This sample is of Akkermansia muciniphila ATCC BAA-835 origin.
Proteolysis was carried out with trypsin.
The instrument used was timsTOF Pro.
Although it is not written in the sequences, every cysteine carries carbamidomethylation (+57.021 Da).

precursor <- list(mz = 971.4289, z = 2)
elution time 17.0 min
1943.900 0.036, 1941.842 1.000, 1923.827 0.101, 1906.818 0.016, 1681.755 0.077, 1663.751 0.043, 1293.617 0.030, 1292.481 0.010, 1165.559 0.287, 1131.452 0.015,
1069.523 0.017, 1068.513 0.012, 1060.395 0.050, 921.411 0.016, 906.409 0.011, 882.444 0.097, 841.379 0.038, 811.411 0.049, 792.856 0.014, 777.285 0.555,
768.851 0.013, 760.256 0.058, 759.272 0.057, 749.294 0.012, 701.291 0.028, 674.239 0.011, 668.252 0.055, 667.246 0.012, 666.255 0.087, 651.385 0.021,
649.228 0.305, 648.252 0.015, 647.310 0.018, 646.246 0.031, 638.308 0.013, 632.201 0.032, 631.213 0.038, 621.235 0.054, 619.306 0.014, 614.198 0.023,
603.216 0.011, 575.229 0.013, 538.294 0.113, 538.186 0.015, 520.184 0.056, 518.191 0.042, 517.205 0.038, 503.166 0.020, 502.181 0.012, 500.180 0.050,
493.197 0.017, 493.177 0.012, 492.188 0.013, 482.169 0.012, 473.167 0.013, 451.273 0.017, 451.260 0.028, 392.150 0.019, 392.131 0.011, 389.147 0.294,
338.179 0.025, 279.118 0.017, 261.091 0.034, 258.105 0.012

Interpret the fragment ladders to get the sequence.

The precursor ion (m/z 971.4289, charge 2+) has a neutral mass of 1940.843 Da.

The y ions, taken from the C-terminus, build up from water plus a proton (19.018):
y2 338.179: +319.161 = a mass that would fit R + Y
y3 451.260: +113.081 = L/I
y4 538.294: +87.034 = S
y5 651.385: +113.091 = L/I
y6 811.411: +160.026 = C(+57.02)
y7 882.444: +71.033 = A
y 1068.513: +186.069 = a mass that would fit W, or A + D, or E + G
y 1165.559: +97.046 = P
y 1293.617: +128.058 = Q
y 1681.755: +388.138 = an open gap
Between the last y ion and the whole peptide (MH+): 260.10 = a mass that would fit E + M

Series: b; read from: N-terminus; start: a proton (1.007):
b2 261.091: +260.084 = a mass that would fit E + M
b3 389.147: +128.056 = Q
b4 520.184: +131.037 = M
b5 649.228: +129.044 = E
b6 777.285: +128.057 = Q
b 1060.395: +283.110 = an open gap
b 1131.452: +71.057 = A

What the steps support is <260.084>QMEQP<186.069>ACLSL<319.161>; they leave the rest open. L stands for leucine or isoleucine, which have the same mass.

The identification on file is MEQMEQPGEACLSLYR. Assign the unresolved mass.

- ME: calculated 260.083, observed 260.084
- GE: calculated 186.064, observed 186.069
- YR: calculated 319.164, observed 319.161
The whole peptide comes to 1940.843 Da, against 1940.843 measured.

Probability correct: 0.99
Marked peaks: 258.105: internal-EQ; 261.091: b2; 338.179: y2; 389.147: b3; 451.260: y3; 492.188: a4; 502.181: b4-H2O; 503.166: b4-NH3; 517.205: internal-QMEQ; 518.191: internal-EQME; 520.184: b4; 538.294: y4; 621.235: a5; 631.213: b5-H2O; 632.201: b5-NH3; 638.308: y11-H2O 2+; 647.310: y11 2+; 649.228: b5; 651.385: y5; 749.294: a6; 759.272: b6-H2O; 760.256: b6-NH3; 768.851: y13-NH3 2+; 777.285: b6; 811.411: y6; 841.379: y14 2+; 882.444: y7; 1060.395: b9; 1068.513: y9; 1131.452: b10; 1165.559: y10; 1293.617: y11; 1663.751: y14-H2O; 1681.755: y14; 1941.842: p